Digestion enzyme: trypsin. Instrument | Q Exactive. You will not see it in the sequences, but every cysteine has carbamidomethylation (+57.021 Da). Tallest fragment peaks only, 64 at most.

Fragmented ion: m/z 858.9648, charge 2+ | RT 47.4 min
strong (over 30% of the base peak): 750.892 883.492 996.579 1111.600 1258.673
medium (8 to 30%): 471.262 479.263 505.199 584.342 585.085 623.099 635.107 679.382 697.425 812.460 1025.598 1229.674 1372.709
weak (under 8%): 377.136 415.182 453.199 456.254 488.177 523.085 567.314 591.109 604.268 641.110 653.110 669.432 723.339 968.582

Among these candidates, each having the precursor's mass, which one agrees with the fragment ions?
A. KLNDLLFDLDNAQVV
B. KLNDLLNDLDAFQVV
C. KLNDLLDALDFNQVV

Final answer: C, KLNDLLDALDFNQVV. Matches (b and y ions) = 5 for A, 5 for B and 10 for C.

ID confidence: 0.99
Peak assignments: int. DALD at 415.182, b4 at 471.262, b5-NH3 at 567.314, b5 at 584.342, a6 at 669.432, b6 at 697.425, b13++ at 750.892, b7 at 812.460, b8 at 883.492, a9 at 968.582, b9 at 996.579, b10 at 1111.600, b11 at 1258.673, b12 at 1372.709